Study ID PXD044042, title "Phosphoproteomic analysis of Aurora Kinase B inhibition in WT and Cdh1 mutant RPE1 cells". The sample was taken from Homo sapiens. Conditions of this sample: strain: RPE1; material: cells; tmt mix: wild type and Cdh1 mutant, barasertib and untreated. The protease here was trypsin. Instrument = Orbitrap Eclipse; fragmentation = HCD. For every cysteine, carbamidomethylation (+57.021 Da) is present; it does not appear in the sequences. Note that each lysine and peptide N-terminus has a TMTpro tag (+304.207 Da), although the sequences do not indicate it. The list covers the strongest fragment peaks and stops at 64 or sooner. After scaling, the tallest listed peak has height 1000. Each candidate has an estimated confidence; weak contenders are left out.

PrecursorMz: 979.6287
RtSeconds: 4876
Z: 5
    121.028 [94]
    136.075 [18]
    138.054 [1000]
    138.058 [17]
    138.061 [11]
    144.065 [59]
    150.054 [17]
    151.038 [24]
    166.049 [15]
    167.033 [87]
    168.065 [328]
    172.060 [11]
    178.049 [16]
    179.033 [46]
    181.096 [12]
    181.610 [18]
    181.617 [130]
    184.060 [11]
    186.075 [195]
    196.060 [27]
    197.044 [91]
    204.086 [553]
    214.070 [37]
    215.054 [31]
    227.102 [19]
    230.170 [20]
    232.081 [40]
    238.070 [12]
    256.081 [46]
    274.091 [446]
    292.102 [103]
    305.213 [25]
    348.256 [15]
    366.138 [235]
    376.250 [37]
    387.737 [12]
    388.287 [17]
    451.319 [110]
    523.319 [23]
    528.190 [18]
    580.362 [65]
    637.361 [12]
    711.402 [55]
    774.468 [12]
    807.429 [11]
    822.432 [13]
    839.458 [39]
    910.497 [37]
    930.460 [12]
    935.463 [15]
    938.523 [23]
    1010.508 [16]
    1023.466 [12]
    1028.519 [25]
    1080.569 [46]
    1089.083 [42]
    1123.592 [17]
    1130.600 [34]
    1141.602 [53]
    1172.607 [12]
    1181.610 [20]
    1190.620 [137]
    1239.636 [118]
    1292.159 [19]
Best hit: AFNSTLPTMAQMEK carrying about 2717 Da of N-glycan of unsettled composition (prob. 90%)
Measured neutral mass: 4893.107 Da
Matched peaks: HexNAc fragment oxonium 138.054, HexNAc oxonium 204.086, NeuAc-H2O oxonium 274.091, HexNAc-2H2O oxonium 168.065, HexHexNAc oxonium 366.138, HexNAc-H2O oxonium 186.075, Y1++ 1190.620, y(8) 1239.636, y(1) 451.319, NeuAc oxonium 292.102, y(2) 580.362, HexNAc fragment oxonium 144.065, y(3) 711.402, Y0++ 1089.083, y(4) 839.458, b(1) 376.250, y(5) 910.497, intact tag 305.213, b(6) 938.523, b(2) 523.319, Y2++ 1292.159, Hex2HexNAc oxonium 528.190, a(1) 348.256, y(4)-NH3 822.432, b(3) 637.361, b(5)-H2O 807.429